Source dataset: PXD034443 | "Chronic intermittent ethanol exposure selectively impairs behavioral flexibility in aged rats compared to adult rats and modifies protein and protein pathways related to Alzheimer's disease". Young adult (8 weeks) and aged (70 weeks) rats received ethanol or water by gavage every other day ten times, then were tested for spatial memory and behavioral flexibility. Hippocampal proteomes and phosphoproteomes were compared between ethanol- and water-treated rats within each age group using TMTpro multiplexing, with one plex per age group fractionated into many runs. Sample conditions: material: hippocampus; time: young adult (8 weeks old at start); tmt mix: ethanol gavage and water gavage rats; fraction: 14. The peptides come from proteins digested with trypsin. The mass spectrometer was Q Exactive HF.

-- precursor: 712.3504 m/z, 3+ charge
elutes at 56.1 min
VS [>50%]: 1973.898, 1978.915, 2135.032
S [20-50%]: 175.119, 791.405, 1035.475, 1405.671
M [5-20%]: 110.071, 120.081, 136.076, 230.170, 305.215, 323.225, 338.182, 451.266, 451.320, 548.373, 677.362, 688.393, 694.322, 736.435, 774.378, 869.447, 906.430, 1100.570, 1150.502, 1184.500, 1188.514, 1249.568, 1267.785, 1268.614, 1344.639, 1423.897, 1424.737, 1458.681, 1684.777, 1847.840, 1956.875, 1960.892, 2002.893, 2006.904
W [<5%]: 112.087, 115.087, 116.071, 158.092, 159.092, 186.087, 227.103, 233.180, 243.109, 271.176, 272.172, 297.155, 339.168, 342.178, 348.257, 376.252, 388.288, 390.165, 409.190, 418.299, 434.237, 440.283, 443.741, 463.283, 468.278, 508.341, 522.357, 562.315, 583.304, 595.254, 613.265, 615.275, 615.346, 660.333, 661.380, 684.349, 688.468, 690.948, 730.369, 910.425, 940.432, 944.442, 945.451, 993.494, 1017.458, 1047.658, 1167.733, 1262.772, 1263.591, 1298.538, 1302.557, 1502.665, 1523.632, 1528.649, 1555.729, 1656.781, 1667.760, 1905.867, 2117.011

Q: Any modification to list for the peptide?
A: Yes, the peptide is modified: a TMTpro tag on the N-terminus and deamidation on N8.

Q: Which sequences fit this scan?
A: (tmtpro)-YFDRVDEN(deam)NPEYLR (confidence 0.99)

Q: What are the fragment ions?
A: 112.087 (imm(R-17)) | 120.081 (imm(F)) | 136.076 (imm(Y)) | 158.092 (y1-17) | 175.119 (y1) | 271.176 (y2-17) | 305.215 (intact tag) | 390.165 (PEY internal) | 434.237 (y3-17) | 440.283 (a1) | 443.741 (b4^2) | 451.266 (y3) | 468.278 (b1) | 615.346 (b2) | 660.333 (y5-17) | 677.362 (y5) | 730.369 (b3) | 774.378 (y6-17) | 791.405 (y6) | 869.447 (b4-17) | 906.430 (y7) | 1017.458 (y8-18) | 1035.475 (y8) | 1100.570 (b6) | 1150.502 (y9) | 1249.568 (y10) | 1344.639 (b8) | 1405.671 (y11) | 1458.681 (b9) | 1555.729 (b10) | 1656.781 (a11) | 1667.760 (y13) | 1684.777 (b11) | 1847.840 (b12) | 2135.032 (prec)

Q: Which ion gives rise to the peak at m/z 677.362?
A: The signal at m/z 677.362 is annotated y5: the last 5 residues (PEYLR), charge 1+.

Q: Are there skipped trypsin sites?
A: 1 altogether: after R4.

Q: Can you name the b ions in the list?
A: b1, b2, b3, b4, b6, b8, b9, b10, b11 and b12.

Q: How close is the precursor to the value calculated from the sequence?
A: The error is +0.1 ppm, given a calculated m/z of 712.3503.